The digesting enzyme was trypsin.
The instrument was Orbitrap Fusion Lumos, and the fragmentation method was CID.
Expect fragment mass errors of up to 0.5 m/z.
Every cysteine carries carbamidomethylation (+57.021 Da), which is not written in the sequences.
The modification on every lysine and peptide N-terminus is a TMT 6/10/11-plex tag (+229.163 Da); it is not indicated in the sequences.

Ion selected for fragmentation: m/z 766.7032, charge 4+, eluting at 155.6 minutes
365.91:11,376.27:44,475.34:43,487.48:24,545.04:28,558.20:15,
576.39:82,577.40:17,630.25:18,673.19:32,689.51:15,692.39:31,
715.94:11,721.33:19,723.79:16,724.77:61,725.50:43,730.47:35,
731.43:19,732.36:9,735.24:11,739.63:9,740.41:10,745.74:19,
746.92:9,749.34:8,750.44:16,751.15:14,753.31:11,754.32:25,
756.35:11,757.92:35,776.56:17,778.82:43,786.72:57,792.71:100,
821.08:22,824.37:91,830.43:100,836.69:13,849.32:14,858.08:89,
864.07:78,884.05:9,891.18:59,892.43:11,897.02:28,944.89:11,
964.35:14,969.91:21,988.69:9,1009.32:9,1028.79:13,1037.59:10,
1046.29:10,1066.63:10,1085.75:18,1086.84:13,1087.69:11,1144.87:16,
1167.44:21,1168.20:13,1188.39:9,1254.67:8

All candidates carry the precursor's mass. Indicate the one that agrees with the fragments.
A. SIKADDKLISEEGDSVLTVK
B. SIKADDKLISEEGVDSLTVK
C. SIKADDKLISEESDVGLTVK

Option B.

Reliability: 99%
Annotation:
376.27 y1
475.34 y2
487.48 b5 2+
545.04 b6 2+
576.39 y3
577.40 y3 isotope
630.25 b11 3+
673.19 b12 3+
689.51 y4
692.39 b13 3+
723.79 b7 2+
725.50 b14 3+
753.31 y12 2+
776.56 y5
792.71 b16 3+
830.43 b17 3+
836.69 b9 2+
864.07 b18 3+
944.89 b11 2+
988.69 y14 2+
1009.32 b12 2+
1028.79 b13-H2O 2+
1046.29 y15 2+
1144.87 b15 2+
1188.39 b16 2+